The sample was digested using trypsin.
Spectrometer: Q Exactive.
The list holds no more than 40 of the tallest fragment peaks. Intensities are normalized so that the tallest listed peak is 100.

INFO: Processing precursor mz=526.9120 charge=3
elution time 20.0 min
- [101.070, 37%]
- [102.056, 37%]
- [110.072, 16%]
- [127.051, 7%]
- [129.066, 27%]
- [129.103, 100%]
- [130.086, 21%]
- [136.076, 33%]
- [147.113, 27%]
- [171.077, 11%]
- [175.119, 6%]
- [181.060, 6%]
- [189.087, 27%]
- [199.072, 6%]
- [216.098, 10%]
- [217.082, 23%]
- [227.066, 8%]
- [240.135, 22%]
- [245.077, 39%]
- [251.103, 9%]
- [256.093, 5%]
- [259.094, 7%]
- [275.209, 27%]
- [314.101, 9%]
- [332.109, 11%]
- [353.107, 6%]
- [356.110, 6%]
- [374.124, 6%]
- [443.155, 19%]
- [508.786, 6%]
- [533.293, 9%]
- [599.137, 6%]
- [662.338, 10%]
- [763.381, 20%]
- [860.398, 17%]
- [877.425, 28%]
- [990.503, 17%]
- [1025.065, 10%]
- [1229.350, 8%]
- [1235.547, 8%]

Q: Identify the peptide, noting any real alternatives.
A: AGSEDELNTEEEKK, 0.99

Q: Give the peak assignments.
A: 101.070 = a2 | 102.056 = imm. E | 129.066 = b2 | 129.103 = y1-H2O | 130.086 = y1-NH3 | 147.113 = y1 | 216.098 = b3 | 275.209 = y2 | 314.101 = int. SED-H2O | 332.109 = int. SED | 533.293 = y4 | 662.338 = y5 | 763.381 = y6 | 860.398 = y7-NH3 | 877.425 = y7 | 990.503 = y8